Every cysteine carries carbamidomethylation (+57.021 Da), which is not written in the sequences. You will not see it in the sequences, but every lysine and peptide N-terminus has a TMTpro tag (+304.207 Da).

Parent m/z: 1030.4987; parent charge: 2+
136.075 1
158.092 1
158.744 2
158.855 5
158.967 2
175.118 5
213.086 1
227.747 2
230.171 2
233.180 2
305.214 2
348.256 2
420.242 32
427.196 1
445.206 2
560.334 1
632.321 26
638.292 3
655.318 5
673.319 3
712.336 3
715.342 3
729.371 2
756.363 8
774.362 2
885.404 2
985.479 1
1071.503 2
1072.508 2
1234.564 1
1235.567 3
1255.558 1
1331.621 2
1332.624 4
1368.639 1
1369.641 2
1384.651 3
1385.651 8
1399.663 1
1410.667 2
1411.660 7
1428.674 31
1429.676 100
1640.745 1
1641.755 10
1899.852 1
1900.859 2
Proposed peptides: {"DPDPPYSVETPYGYR": "99%"}
PTMs: only the fixed ones
Molecular formula: C88[13C]7H135N19[15N]2O30
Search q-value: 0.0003
Source protein: KN motif and ankyrin repeat domain-containing protein 2 (KANK2, Q63ZY3)
Protein positions: 27-41
Taxon: Homo sapiens
Order not shown by the fragments: P2-D3, S7-V8, P11-Y14
Identified fragments: y(1) at 175.118, y(5) at 655.318, y(6) at 756.363, y(7) at 885.404, y(9) at 1071.503, y(10) at 1234.564, y(11) at 1331.621, y(12) at 1428.674, y(14) at 1640.745, b(1) at 420.242, b(3) at 632.321, b(4) at 729.371, y(1)-NH3 at 158.092, y(5)-NH3 at 638.292, y(12)-H2O at 1410.667, y(12)-NH3 at 1411.660, int(PD) at 213.086, int(PPYS) at 445.206, int(PPYSVE) at 673.319, immonium Y at 136.075, cleaved tag at 305.214

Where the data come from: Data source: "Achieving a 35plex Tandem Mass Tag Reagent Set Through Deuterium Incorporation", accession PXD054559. Sample origin: Homo sapiens. The sample: material: cells. Enzymatic digestion was performed using trypsin. Note that fragmentation was by HCD.